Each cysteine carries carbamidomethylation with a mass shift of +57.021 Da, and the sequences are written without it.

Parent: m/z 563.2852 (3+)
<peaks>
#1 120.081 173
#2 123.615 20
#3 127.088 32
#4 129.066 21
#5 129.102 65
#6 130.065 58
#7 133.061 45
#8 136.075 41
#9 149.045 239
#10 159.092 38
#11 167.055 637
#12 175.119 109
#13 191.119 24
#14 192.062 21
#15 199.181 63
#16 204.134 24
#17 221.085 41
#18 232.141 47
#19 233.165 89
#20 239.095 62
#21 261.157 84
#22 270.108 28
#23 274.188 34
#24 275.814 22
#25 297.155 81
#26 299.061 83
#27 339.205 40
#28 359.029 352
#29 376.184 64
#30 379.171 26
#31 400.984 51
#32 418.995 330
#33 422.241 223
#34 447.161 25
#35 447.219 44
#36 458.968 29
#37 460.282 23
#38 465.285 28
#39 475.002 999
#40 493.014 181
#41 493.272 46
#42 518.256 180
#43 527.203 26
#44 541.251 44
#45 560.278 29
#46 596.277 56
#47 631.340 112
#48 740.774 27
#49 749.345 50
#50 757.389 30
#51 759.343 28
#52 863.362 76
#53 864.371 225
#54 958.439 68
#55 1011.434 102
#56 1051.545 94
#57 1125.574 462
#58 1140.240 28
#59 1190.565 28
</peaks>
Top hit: (carb)-SSQHIYAQVIAADGGK, 35%
Precursor neutral mass: 1686.834 Da
Explained peaks:
y1-H2O 129.102
imm(Y) 136.075
y2 204.134
y3 261.157
y4 376.184
y5 447.219
y6 518.256
b5 596.277
y7 631.340
b6 759.343
b8 958.439

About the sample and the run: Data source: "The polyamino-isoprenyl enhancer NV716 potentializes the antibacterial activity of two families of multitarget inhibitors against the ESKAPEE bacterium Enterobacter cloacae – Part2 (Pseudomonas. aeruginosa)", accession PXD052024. Sample source (organism): Pseudomonas aeruginosa BWHPSA046. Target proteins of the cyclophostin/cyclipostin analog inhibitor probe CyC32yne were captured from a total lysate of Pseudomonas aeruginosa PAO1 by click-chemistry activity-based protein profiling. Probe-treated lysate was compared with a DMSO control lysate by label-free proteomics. Lysate (1 mg/mL) incubated with CyC32yne 200 µM or DMSO overnight; click reaction with desthiobiotin-PEG3-azide; acetone precipitation; streptavidin enrichment; in-gel trypsin digestion; nanoLC-MS/MS on Q Exactive Plus (HCD). Sample details: strain: PAO1; material: total cell lysate; extract: streptavidin enrichment of desthiobiotin-clicked proteins. The proteins had been digested by trypsin. The spectra were recorded on Q Exactive Plus. Fragment m/z values are singly charged equivalents where a charge could be assigned, and as recorded otherwise.